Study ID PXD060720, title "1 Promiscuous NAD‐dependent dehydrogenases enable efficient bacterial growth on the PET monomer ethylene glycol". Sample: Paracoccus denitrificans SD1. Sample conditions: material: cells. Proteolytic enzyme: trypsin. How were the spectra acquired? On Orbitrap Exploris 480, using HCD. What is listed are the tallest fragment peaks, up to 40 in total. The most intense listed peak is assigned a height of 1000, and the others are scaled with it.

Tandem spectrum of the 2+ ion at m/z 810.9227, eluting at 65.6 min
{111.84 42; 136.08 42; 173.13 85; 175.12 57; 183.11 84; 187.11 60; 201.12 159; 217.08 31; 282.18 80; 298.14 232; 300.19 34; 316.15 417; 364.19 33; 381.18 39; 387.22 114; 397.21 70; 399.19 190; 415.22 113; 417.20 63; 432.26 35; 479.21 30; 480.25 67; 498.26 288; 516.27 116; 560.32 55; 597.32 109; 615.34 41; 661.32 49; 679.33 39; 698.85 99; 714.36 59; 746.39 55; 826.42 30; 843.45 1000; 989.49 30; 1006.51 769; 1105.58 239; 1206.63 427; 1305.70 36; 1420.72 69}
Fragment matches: 175.12 = y1; 432.26 = y4; 560.32 = y6; 746.39 = y7; 843.45 = y8; 1006.51 = y9; 1105.58 = y10; 1206.63 = y11; 1305.70 = y12; 1420.72 = y13; 201.12 = b2; 316.15 = b3; 415.22 = b4; 516.27 = b5; 615.34 = b6; 826.42 = y8-NH3; 989.49 = y9-NH3; 183.11 = b2-H2O; 298.14 = b3-H2O; 397.21 = b4-H2O; 498.26 = b5-H2O; 597.32 = b6-H2O; 173.13 = a2; 387.22 = a4; 217.08 = internal-TD; 282.18 = internal-VTV-H2O; 300.19 = internal-VTV; 364.19 = internal-TVY; 417.20 = internal-TDVT; 136.08 = imm Y
Top candidate: VTDVTVYPWGAGVTR (prob. 0.99)
Modifications: none | Molecular formula: C74H113N19O22 | Explained intensity: 88% | Bonds covered: 10 of 14 | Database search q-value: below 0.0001 | Protein: Mucoidy inhibitor MuiA family protein (Pden_2776, A1B5R6) | Location: 27-41 | Organism: Paracoccus denitrificans | Observed mass: 1619.831 Da | Order not shown by the fragments: V1-T2, G10-A11, G12-T14